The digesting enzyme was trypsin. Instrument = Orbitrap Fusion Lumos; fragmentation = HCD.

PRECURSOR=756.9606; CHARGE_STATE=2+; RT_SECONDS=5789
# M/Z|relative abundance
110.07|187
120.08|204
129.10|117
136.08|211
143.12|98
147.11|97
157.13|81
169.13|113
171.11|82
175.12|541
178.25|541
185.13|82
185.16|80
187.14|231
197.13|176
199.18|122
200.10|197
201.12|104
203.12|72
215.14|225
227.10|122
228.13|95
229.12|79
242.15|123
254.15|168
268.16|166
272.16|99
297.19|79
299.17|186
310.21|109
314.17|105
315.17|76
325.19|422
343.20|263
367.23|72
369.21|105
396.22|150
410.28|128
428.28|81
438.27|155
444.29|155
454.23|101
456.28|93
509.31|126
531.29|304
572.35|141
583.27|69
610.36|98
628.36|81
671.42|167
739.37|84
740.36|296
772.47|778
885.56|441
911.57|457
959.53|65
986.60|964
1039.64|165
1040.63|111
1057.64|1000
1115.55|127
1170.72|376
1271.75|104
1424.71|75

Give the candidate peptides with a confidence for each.
AGLTLATITVQGLVR - confident

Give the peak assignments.
- 143.12: internal GL-CO
- 157.13: internal LA-CO
- 171.11: internal GL
- 175.12: y1
- 185.13: internal LA
- 187.14: internal LT-CO
- 197.13: internal LT-H2O
- 201.12: internal TV
- 215.14: internal LT
- 228.13: internal VQ
- 242.15: b3
- 254.15: internal GLT-H2O
- 272.16: internal GLT
- 299.17: internal QGL
- 325.19: b4-H2O
- 343.20: b4
- 438.27: b5-H2O
- 444.29: y4
- 456.28: b5
- 509.31: b6-H2O
- 572.35: y5
- 610.36: b7-H2O
- 671.42: y6
- 772.47: y7
- 885.56: y8
- 986.60: y9
- 1057.64: y10
- 1170.72: y11

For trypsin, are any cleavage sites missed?
Missed sites: 0.

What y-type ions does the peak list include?
y1, y4, y5, y6, y7, y8, y9, y10 and y11.